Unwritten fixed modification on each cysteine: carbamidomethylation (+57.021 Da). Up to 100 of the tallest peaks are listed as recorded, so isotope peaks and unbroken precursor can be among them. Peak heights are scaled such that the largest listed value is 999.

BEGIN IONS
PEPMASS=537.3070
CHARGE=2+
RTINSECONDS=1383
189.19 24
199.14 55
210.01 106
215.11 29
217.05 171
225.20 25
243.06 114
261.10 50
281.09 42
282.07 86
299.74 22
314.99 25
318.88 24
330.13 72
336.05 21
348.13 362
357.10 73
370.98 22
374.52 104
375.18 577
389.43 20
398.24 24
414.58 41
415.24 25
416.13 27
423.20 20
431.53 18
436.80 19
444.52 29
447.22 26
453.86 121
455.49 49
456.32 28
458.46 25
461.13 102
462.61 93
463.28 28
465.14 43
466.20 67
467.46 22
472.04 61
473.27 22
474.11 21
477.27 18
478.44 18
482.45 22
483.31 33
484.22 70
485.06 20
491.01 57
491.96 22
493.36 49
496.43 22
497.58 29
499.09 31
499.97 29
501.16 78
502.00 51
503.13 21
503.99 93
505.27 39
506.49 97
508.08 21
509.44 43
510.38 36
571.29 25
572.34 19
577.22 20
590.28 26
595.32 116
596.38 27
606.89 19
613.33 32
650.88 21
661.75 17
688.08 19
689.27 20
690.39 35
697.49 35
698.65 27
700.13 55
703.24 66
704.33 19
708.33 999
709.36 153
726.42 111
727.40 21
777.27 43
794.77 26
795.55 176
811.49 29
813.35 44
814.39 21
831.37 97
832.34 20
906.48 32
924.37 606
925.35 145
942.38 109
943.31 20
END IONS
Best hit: EIKIEISEL 99%
Matched intensity: 47% | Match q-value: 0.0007 | Protein match: Keratin, type II cytoskeletal 2 epidermal (KRT2, P35908) | Position in protein: 391-399 | Specificity: one end was not made by the enzyme | Order taken from the database: E1-I2
Assigned peaks: 261.10 is y2 | 348.13 is y3 | 461.13 is y4 | 590.28 is y5 | 703.24 is y6 | 831.37 is y7 | 243.06 is b2 | 484.22 is b4 | 613.33 is b5 | 726.42 is b6 | 942.38 is b8 | 330.13 is y3-H2O | 466.20 is b4-H2O | 595.32 is b5-H2O | 708.33 is b6-H2O | 924.37 is b8-H2O | 215.11 is a2 | 485.06 is b4 M+1 | 596.38 is b5-H2O M+1 | 704.33 is y6 M+1 | 727.40 is b6 M+1 | 832.34 is y7 M+1 | 925.35 is b8-H2O M+1 | 943.31 is b8 M+1

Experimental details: The sample analysed here came from Homo sapiens. The sample: material: plasma; extract: pull-down eluate, SDS-PAGE gel band, trypsin and chymotrypsin in-gel digest; fraction: gel spot 63. The proteins underwent trypsin digestion. For these measurements the instrument was LTQ Orbitrap and fragmentation was done by CID. The fragment scans are low resolution (about ±0.5 m/z).